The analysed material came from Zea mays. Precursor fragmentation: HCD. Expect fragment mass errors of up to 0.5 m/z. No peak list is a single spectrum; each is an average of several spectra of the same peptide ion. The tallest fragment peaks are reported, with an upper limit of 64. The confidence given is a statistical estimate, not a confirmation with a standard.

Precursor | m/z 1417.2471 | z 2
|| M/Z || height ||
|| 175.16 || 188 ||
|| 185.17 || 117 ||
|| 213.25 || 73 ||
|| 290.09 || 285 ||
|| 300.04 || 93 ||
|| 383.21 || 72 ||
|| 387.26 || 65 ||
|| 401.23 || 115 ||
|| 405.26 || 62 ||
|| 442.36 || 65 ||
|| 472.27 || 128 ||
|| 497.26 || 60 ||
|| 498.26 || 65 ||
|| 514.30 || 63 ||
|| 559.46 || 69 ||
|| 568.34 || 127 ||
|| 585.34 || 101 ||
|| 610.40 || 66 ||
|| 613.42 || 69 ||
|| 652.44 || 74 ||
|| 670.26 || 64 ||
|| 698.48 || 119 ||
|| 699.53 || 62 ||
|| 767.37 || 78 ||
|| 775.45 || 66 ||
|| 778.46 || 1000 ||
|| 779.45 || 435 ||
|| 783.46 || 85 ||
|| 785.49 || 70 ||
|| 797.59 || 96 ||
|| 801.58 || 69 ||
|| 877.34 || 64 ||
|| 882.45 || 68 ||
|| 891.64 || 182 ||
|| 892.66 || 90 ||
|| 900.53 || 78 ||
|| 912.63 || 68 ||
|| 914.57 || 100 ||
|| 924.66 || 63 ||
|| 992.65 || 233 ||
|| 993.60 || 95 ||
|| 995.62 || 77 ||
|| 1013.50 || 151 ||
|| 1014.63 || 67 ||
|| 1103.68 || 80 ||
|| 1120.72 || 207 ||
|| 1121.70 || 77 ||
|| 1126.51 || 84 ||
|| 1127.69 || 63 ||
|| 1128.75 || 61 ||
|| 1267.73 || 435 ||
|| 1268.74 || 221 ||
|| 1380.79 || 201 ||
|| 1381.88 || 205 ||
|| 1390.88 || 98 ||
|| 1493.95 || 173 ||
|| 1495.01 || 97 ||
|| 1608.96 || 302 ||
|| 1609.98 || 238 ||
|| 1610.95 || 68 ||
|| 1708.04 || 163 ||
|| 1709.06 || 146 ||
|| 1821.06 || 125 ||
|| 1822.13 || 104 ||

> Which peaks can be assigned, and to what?
175.16 [y1], 185.17 [b2], 290.09 [y2], 383.21 [b4-H2O], 387.26 [y3-H2O], 401.23 [b4], 405.26 [y3], 498.26 [b5], 568.34 [y4], 585.34 [b6], 778.46 [y6], 779.45 [y6 M+1], 783.46 [b8-H2O], 801.58 [b8], 882.45 [b9-H2O], 891.64 [y7], 892.66 [y7 M+1], 900.53 [b9], 992.65 [y8], 993.60 [y8 M+1], 995.62 [b10-H2O], 1013.50 [b10], 1014.63 [b10 M+1], 1103.68 [y9-NH3], 1120.72 [y9], 1121.70 [y9 M+1], 1126.51 [b11], 1127.69 [b11 M+1], 1267.73 [y10], 1268.74 [y10 M+1], 1380.79 [y11], 1381.88 [y24(2+)], 1493.95 [y12], 1495.01 [y12 M+1], 1608.96 [y13], 1609.98 [y13 M+1], 1708.04 [y14], 1709.06 [y14 M+1], 1821.06 [y15], 1822.13 [y15 M+1]

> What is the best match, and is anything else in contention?
AIESPSDTVLLVDLIFQTLPIYDDR - 0.99

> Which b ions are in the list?
b2, b4, b5, b6, b8, b9, b10 and b11.

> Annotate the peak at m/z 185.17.
That peak, m/z 185.17, is b2: the first 2 residues (AI), charge 1+.

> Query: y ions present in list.
y1, y2, y3, y4, y6, y7, y8, y9, y10, y11, y12, y13, y14, y15 and y24.